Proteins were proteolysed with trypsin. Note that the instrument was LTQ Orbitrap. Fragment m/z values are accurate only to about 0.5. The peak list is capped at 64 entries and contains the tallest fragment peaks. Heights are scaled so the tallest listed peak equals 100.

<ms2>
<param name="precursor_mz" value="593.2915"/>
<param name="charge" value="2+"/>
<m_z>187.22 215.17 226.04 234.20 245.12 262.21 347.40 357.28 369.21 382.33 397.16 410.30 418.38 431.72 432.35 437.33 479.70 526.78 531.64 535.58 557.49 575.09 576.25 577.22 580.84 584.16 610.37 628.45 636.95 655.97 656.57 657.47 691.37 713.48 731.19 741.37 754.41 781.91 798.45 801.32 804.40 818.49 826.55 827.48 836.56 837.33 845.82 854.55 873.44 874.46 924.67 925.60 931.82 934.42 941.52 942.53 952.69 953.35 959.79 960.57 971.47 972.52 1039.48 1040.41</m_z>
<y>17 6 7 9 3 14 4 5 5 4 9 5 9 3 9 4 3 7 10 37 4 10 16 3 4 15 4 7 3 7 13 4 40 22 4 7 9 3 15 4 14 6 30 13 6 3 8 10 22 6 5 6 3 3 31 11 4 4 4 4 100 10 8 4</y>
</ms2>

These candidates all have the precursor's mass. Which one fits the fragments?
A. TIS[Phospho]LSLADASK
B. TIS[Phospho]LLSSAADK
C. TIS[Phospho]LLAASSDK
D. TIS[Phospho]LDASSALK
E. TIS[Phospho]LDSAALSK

Option E. How many b and y ions does each candidate match? 8 for A, 9 for B, 9 for C, 9 for D and 13 for E.

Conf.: 0.99
Annotated peaks: 187.22: a2, 215.17: b2, 234.20: y2, 347.40: y3, 382.33: b3, 397.16: b4-H3PO4, 418.38: y4, 576.25: y6, 577.22: y6 iso1, 584.16: parent-H2O++, 610.37: b5, 691.37: y7, 741.37: b8-H3PO4, 804.40: y8, 854.55: b9-H3PO4, 873.44: y9-H3PO4, 874.46: y9-H3PO4 iso1, 934.42: b9-H2O, 941.52: b10-H3PO4, 942.53: b10-H3PO4 iso1, 971.47: y9, 972.52: y9 iso1, 1039.48: b10, 1040.41: b10 iso1